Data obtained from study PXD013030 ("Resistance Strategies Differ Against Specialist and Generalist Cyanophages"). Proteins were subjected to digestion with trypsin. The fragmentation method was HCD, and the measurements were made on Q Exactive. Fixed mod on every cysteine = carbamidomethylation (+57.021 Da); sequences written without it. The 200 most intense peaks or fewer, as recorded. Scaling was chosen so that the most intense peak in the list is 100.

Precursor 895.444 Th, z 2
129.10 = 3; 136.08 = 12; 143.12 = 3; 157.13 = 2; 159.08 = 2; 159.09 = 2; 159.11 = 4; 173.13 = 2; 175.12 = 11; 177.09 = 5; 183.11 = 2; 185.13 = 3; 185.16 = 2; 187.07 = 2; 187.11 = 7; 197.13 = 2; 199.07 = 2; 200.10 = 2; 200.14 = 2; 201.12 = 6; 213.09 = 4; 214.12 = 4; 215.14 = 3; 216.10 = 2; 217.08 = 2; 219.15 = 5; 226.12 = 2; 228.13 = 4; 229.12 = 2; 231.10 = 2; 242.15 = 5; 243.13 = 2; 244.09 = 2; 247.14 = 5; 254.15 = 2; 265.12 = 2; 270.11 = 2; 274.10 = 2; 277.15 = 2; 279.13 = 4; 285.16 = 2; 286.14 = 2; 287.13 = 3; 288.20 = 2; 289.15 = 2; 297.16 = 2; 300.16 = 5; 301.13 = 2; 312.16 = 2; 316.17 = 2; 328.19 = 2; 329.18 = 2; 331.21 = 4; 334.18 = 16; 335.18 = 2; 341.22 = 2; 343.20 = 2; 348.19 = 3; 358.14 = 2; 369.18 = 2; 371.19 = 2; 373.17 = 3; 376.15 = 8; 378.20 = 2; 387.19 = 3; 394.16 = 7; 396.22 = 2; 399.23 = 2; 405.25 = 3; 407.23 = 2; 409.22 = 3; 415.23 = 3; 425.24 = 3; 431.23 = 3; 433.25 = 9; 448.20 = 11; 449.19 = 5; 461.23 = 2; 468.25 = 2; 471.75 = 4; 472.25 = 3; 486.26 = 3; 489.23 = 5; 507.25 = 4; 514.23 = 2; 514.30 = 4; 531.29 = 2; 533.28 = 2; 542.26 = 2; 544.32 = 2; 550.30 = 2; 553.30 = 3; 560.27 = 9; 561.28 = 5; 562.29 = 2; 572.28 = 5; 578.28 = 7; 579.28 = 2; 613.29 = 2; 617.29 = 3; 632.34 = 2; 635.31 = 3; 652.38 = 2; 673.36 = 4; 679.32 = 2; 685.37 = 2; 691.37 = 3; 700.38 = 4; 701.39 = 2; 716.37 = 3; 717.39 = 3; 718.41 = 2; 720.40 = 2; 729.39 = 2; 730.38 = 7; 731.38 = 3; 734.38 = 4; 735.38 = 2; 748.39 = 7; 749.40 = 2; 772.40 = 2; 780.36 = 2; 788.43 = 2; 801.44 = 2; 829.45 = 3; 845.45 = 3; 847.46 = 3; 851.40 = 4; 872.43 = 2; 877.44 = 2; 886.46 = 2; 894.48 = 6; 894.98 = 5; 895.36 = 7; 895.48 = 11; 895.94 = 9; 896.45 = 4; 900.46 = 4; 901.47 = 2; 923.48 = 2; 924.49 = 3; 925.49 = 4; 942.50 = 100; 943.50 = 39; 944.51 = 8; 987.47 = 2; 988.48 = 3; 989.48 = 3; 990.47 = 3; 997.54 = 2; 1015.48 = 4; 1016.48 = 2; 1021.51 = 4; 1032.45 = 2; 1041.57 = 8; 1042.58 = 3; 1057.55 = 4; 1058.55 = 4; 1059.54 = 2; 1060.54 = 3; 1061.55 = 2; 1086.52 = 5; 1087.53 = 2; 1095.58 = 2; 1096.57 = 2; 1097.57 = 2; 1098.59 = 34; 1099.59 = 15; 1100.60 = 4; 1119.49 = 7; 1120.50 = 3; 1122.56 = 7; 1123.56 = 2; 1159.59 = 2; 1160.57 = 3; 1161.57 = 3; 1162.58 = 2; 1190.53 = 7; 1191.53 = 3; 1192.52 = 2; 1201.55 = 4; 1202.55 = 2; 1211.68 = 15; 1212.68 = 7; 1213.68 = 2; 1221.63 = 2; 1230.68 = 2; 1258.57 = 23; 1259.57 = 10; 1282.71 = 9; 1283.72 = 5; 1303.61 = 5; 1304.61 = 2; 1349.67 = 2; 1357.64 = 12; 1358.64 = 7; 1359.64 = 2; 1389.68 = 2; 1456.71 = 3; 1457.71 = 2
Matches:
#1 SVFVVGDADQSIYSFR	99%
Formula: C81H120N20O26
Explained intensity: 20%
Cleavages seen: 13 of 15
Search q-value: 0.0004
Observed mass: 1788.873 Da
Identified fragments: y11 = 1258.57 | b3 = 334.18 | y12 = 1357.64 | Imm-Y = 136.08 | y1 = 175.12 | y11 isotope = 1259.57 | b4 = 433.25 | b2 = 187.11 | y12 isotope = 1358.64 | y4 = 572.28 | y9 = 1086.52 | b5-H2O = 514.30 | y7 = 900.46 | y8 = 1015.48 | y10 = 1201.55 | a2 = 159.11 | y3 = 409.22 | b4-H2O = 415.23 | y13 = 1456.71 | a4 = 405.25 | y6 = 772.40 | y10 isotope = 1202.55 | y9 isotope = 1087.53 | b3-H2O = 316.17 | y5 = 685.37 | y7 isotope = 901.47 | y8 isotope = 1016.48 | internal GDA = 244.09 | y12 2nd isotope = 1359.64 | internal VVGD = 371.19 | y12++ = 679.32 | y13 isotope = 1457.71 | internal QSI = 329.18
Likely interfering peptide: ETYLALGVPGASVAEGVR/2 at m/z 894.98, with b2 = 231.10 | y3 = 331.21 | b3 = 394.16 | b4 = 507.25 | y5 = 531.29 | b5 = 578.28 | b6 = 691.37 | y7 = 717.39 | b7 = 748.39 | y9 = 845.45 | b8 = 847.46 | y10 = 942.50 | b9 = 944.51 | y11 = 1041.57 | y12 = 1098.59 | y13 = 1211.68 | y14 = 1282.71